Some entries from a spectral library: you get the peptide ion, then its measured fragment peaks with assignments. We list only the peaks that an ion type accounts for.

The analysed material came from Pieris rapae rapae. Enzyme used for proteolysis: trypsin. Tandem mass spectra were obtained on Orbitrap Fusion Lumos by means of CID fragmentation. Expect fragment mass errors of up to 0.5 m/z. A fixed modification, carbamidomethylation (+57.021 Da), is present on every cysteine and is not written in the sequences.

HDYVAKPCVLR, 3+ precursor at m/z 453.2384
253.1 31 b(2)
322.7 100 y(5)++
386.9 22 y(6)++
406.4 13 b(7)++
416.0 9 b(3)
422.4 15 y(7)++
471.9 12 y(8)++
515.1 16 b(4)
547.3 14 y(4)
553.4 83 y(9)++
586.2 37 b(5)
587.1 13 b(5) iso1
611.0 92 y(10)++
644.2 72 y(5)
645.3 25 y(5) iso1
714.3 15 b(6)
715.3 6 b(6) iso1
Reliability: 0.99

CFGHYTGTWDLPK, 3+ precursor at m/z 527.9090
280.1 38 a(2)
333.3 55 b(5)++
357.1 40 y(3)
383.6 50 b(6)++
412.2 39 b(7)++
613.5 62 b(10)++
637.9 100 y(11)++
658.3 32 y(5)
Reliability: 0.99